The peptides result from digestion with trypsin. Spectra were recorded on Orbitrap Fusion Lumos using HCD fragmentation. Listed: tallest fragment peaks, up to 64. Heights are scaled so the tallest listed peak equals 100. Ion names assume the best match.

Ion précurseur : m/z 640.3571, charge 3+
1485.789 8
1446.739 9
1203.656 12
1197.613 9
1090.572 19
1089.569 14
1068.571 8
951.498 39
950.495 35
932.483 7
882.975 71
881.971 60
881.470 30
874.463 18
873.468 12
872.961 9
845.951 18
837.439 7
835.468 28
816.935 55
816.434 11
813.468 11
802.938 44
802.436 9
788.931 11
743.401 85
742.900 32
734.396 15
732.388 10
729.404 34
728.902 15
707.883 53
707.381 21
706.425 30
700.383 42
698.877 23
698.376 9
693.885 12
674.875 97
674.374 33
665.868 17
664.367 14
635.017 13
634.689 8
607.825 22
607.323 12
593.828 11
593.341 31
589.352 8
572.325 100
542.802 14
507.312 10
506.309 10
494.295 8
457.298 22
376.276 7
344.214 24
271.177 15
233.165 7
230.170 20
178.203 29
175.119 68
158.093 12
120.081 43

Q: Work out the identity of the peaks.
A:
| m/z | ion |
|---|---|
| 175.119 | y1 +R |
| 506.309 | y4 +AFI |
| 593.341 | y5 +S |
| 706.425 | y6 +L |
| 835.468 | y7 +E |
| 950.495 | y8 +D |
| 674.374 | y11 2+ +QLR |
| 344.214 | b1 +(tmt)-N |
| 457.298 | b2 +L |
| 572.325 | b3 +D |
| 700.383 | b4 +Q |
| 813.468 | b5 +L |
| 542.802 | b7 2+ +RD |
| 607.323 | b8 2+ +E |
| 707.381 | b10 2+ +LS |
| 742.900 | b11 2+ +A |
| 816.434 | b12 2+ +F |
| 158.093 | y1-NH3 |
| 271.177 | y2-NH3 |
| 932.483 | y8-H2O |
| 1089.569 | y9-NH3 |
| 698.376 | b10-H2O 2+ |
| 120.081 | imm(F) |
| 230.170 | cleaved tag |
| 951.498 | y8 iso1 |

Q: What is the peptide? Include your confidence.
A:
* (tmt)-NLDQLRDELSAFIR, probability 99%

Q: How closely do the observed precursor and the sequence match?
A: Using the theoretical m/z of 640.3564, one obtains an error of +1.0 ppm.

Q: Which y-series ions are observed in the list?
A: y1, y4, y5, y6, y7, y8 and y11.

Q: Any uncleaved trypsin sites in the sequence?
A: The chain stayed uncut after R6, which makes 1.